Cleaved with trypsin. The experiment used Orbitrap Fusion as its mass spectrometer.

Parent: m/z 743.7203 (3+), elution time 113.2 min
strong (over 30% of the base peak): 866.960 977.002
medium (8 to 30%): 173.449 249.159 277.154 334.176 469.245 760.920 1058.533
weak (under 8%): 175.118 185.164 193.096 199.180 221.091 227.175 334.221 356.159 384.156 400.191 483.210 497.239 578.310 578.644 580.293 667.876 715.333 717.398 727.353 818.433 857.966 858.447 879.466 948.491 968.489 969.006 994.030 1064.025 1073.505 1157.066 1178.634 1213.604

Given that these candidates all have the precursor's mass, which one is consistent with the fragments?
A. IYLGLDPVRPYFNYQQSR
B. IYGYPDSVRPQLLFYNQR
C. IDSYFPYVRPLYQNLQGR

B: IYGYPDSVRPQLLFYNQR. Match counts for b and y ions: 4 for A, 13 for B and 2 for C.

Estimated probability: 0.99
Ion assignments: 866.960: y14(2+), 977.002: y16(2+), 249.159: a2, 334.176: b3, 760.920: y12(2+), 1058.533: y17(2+), 277.154: b2, 469.245: a4, 948.491: y15(2+), 818.433: y13(2+), 1178.634: y9, 858.447: y14-17(2+), 227.175: LL internal, 199.180: LL-28 internal, 384.156: YGY internal, 968.489: y16-17(2+), 717.398: y11(2+), 193.096: YG-28 internal, 221.091: YG internal, 727.353: y5, 175.118: y1, 497.239: b4, 400.191: y3-17